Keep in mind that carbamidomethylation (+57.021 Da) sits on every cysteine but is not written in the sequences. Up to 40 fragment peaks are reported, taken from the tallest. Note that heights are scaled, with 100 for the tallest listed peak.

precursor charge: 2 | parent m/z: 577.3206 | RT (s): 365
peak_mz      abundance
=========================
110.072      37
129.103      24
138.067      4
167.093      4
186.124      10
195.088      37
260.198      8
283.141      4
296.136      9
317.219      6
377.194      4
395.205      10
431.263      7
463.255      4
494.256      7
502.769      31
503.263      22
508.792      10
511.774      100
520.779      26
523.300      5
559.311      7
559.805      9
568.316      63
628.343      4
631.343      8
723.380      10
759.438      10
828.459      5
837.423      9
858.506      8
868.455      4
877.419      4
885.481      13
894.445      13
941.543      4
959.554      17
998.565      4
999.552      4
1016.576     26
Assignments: {"y2": 260.198, "y3": 317.219, "y4": 431.263, "y6": 631.343, "y7": 759.438, "y8": 858.506, "y9": 959.554, "y10": 1016.576, "y10 2+": 508.792, "b2": 195.088, "b3": 296.136, "b4": 395.205, "b5": 523.300, "b7": 723.380, "b8": 837.423, "b9": 894.445, "b10 2+": 511.774, "y9-H2O": 941.543, "y10-H2O": 998.565, "y10-NH3": 999.552, "b4-H2O": 377.194, "b9-NH3": 877.419, "b10-H2O 2+": 502.769, "b10-NH3 2+": 503.263, "a2": 167.093, "prec-H2O 2+": 568.316, "internal GK": 186.124, "immonium H": 110.072}
Likeliest peptide: HGTVKAENGKL
Probability correct: 99%
Lower-ranked matches: none in contention
Modifications: none
Formula: C49H84N16O16
Calculated mass: 1152.6251 Da
Precursor error: +1.3 ppm
Matched intensity: 81%
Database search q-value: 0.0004
Species: Homo sapiens
Observed mass: 1152.627 Da
Order taken from the database: A6-E7

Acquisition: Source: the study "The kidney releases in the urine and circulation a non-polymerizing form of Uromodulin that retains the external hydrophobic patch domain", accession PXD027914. The sample was taken from Homo sapiens. The sample: method: Orbitrap Fusion Lumos, chymotrypsin digest, EThcD. The protease here was chymotrypsin. Precursor fragmentation: HCD.